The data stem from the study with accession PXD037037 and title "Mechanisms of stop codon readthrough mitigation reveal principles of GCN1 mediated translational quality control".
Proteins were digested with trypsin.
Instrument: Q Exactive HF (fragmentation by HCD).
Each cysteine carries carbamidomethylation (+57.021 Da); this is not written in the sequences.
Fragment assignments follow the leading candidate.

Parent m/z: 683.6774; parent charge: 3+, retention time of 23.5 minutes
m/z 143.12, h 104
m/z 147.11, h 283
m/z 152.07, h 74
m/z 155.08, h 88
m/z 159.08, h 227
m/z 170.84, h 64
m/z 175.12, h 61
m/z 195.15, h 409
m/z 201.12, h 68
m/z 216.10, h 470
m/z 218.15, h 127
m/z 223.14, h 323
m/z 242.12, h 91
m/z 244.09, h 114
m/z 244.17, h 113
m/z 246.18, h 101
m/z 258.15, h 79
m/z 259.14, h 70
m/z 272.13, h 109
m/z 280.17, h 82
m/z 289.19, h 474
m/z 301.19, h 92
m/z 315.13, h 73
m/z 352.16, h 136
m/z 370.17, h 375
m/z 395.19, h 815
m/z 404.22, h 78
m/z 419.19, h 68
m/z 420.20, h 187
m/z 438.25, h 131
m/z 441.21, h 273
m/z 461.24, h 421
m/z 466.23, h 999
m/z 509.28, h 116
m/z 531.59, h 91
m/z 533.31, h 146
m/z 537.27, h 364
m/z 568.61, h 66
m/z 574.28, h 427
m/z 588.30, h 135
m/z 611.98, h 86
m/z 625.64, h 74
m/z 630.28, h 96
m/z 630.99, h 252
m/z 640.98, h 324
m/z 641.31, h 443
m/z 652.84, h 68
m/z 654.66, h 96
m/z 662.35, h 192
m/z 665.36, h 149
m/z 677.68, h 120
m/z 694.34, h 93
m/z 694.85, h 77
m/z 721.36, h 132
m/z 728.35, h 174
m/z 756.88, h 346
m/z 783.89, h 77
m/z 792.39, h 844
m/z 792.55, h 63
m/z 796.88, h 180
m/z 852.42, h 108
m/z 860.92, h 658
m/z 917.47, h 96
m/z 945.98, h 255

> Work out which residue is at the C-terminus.
K, that is, lysine.

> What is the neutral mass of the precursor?
(m/z − 1.00728) × 3 = 2048.010 Da.

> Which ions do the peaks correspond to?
{"147.11": "y1", "159.08": "b2", "216.10": "b3", "258.15": "y2-H2O", "509.28": "a6", "533.31": "y4", "537.27": "b6", "588.30": "y9++", "611.98": "y15+++", "630.99": "y16+++", "652.84": "y10++", "654.66": "y17+++", "662.35": "y5", "677.68": "p-H2O+++", "694.34": "b13++", "721.36": "y11++", "756.88": "y12++", "783.89": "y13-NH3++", "792.39": "y13++", "852.42": "y14-NH3++", "860.92": "y14++", "917.47": "y15++", "945.98": "y16++"}

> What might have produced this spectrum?
SAGLHAAHERELDETREK [0.99]